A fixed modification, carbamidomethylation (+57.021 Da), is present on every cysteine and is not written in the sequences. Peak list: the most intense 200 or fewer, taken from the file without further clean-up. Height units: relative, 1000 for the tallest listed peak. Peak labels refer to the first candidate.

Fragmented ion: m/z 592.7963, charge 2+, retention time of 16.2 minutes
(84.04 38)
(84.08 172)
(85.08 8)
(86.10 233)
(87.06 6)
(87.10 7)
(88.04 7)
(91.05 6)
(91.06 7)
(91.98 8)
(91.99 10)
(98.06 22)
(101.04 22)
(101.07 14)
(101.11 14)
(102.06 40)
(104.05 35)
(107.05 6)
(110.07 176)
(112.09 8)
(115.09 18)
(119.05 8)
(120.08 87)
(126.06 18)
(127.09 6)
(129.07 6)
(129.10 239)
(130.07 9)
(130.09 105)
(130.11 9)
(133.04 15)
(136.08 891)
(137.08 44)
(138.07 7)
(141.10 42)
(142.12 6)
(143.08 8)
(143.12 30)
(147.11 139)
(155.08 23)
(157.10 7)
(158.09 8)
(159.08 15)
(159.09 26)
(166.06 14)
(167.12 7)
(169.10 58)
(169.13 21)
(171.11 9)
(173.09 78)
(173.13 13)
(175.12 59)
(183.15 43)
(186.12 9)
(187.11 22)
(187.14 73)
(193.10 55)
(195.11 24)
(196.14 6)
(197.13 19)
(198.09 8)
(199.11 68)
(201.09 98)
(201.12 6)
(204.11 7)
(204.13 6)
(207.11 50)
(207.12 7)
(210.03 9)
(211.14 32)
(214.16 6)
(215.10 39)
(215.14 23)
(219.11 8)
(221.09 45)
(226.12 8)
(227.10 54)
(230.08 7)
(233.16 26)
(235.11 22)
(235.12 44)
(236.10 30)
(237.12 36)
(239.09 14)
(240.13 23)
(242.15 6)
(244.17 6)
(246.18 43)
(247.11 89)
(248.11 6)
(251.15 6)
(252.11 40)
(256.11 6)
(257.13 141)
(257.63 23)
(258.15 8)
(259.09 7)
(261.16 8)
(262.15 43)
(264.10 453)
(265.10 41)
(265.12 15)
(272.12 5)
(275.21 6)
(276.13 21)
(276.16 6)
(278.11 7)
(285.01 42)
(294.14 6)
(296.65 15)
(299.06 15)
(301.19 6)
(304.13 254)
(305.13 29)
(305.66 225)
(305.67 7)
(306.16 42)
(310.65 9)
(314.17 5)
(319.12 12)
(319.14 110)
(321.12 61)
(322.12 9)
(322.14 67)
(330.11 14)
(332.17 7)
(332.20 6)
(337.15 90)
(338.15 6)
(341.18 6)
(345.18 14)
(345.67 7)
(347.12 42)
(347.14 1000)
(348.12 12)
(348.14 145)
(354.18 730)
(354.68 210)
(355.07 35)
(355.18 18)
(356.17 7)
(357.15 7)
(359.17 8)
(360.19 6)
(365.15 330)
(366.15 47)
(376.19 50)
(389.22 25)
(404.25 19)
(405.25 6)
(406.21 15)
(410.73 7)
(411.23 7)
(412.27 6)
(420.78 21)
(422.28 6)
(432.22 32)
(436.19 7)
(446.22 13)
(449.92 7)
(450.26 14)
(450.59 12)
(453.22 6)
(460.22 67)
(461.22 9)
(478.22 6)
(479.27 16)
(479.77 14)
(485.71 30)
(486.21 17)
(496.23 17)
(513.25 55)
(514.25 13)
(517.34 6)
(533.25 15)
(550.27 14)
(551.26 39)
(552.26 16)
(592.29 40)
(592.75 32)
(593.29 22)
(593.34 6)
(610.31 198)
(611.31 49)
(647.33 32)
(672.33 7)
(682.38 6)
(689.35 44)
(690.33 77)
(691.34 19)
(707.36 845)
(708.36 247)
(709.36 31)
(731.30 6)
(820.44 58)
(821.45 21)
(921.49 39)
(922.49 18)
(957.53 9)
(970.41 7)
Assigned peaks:
mz,ion
86.10,immonium L/I
87.06,immonium N
87.10,immonium L/I isotope
101.04,b1
110.07,immonium H
112.09,immonium R-NH3
136.08,immonium Y
137.08,immonium Y isotope
158.09,y1-NH3
167.12,internal-PP-CO
175.12,y1
183.15,internal-LP-CO
187.14,internal-TL-CO
195.11,internal-PP
197.13,internal-TL-H2O
207.12,internal-PH-CO
211.14,internal-LP
215.14,internal-TL
235.12,internal-PH
236.10,a2
237.12,internal-YT-CO
247.11,internal-YT-H2O
248.11,internal-YT-H2O isotope
252.11,internal-HN
262.15,y2
264.10,b2
265.10,b2 isotope
265.12,internal-YT
296.65,y5-H2O++
305.66,y5++
306.16,y5++ isotope
332.17,internal-PPH
337.15,a3
338.15,a3 isotope
345.18,y6-H2O++
345.67,y6-NH3++
347.14,b3-H2O
348.14,b3-H2O isotope
354.18,y6++
354.68,y6++ isotope
355.18,y6++ 2nd isotope
359.17,y3-NH3
365.15,b3
366.15,b3 isotope
376.19,y3
410.73,y7++
411.23,y7++ isotope
436.19,internal-PHNS
446.22,internal-PPHN
453.22,b8-H2O++
460.22,b4-H2O
461.22,b4-H2O isotope
496.23,y4-NH3
513.25,y4
514.25,y4 isotope
533.25,internal-PPHNS
610.31,y5
611.31,y5 isotope
689.35,y6-H2O
690.33,y6-NH3
691.34,y6-NH3 isotope
707.36,y6
708.36,y6 isotope
709.36,y6 2nd isotope
820.44,y7
821.45,y7 isotope
921.49,y8
922.49,y8 isotope
Candidate: [Carbamyl]-GYTLPPHNSR, strong
Backbone bonds with an ion: 9 of 9 | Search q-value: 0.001 | Measured neutral mass: 1183.578 Da | Stretches of unproven order: none

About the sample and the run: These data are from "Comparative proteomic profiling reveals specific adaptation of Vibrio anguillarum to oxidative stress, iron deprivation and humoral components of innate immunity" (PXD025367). Conditions of this sample: organism: Vibrio anguillarum. Digest: trypsin. The spectra come from Q Exactive, and fragmentation was by HCD.